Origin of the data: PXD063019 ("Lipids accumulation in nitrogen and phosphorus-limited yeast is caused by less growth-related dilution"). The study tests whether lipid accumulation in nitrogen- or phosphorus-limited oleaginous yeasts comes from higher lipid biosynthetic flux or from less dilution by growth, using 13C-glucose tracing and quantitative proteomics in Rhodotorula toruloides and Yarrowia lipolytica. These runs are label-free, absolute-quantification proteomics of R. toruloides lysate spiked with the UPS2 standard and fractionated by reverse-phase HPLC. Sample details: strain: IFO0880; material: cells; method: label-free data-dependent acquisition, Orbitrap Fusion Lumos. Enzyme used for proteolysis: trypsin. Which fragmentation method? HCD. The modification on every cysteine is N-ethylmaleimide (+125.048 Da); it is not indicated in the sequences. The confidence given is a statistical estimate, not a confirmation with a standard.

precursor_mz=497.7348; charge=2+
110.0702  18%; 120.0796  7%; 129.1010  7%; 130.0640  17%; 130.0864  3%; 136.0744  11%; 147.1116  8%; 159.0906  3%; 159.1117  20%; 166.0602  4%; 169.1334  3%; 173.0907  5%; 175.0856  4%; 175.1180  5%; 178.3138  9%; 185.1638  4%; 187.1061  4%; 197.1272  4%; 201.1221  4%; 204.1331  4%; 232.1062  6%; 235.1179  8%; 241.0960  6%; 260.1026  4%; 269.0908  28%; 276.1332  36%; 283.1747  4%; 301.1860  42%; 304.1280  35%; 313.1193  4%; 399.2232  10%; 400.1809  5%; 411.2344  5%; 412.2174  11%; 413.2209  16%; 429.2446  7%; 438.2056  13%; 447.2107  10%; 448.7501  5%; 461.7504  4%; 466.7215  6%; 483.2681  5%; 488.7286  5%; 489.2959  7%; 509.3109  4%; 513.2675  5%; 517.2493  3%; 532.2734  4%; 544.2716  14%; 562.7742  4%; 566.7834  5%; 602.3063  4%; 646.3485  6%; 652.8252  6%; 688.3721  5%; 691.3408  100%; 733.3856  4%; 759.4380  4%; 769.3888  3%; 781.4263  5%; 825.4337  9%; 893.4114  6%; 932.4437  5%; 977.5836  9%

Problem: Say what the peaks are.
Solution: y1 +K at 147.11; y2 +G at 204.13; y3 +P at 301.19; y4 +Q at 429.24; y5 +D at 544.27; y6 +F at 691.34; y7 +W(ox) at 893.41; y7^2 at 447.21; b2 +TW(ox) at 304.13; y1-H2O at 129.10; y1-NH3 at 130.09; y2-NH3 at 187.11; y3-H2O at 283.17; y4-H2O at 411.23; y4-NH3 at 412.22; y7-H2O^2 at 438.21; a2 at 276.13; precursor-H2O^2 at 488.73; Imm-F at 120.08; Imm-W at 159.09

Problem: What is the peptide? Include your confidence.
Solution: TW(ox)FDQPGK, 90%

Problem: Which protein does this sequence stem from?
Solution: 60S ribosomal protein l13 (Rt10032_c19g6116, A0A511KP04, Rhodotorula toruloides), residues 61 to 68 (not unique: other genes encoding it, 3).

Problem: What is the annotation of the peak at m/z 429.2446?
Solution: The m/z 429.2446 peak is y4, meaning the last 4 residues (QPGK), charge 1+.

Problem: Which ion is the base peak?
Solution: The ion y6 accounts for m/z 691.3408: the last 6 residues (FDQPGK), charge 1+.